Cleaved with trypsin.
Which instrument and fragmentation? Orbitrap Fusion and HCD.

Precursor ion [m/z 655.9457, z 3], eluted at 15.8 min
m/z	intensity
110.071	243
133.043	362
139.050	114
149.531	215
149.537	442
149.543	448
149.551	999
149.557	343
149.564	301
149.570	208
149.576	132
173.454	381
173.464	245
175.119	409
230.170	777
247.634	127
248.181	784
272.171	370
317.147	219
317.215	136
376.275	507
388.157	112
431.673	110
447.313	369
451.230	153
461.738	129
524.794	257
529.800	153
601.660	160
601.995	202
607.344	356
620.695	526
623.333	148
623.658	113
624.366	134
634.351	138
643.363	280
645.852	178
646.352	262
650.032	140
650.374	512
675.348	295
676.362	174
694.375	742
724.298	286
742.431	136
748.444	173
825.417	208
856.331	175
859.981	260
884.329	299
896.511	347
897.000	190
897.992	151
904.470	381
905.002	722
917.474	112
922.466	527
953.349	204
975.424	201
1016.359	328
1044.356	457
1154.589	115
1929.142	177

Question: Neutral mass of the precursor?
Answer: Evaluating 3 × (m/z − 1.00728) gives 1964.815 Da.

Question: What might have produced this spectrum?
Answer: {"[TMT6plex]-SC[Carbamidomethyl]C[Carbamidomethyl]SC[Carbamidomethyl]C[Carbamidomethyl]PMSC[Carbamidomethyl]AK[TMT6plex]": "almost certain"}

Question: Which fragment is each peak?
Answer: 133.043 imm. C(cam), 230.170 cleaved tag, 376.275 y_1, 447.313 y_2, 461.738 y_6^2, 607.344 y_3, 676.362 y_4-H2O, 694.375 y_4, 724.298 b_4, 825.417 y_5, 856.331 a_5, 884.329 b_5, 922.466 y_6, 1016.359 a_6, 1044.356 b_6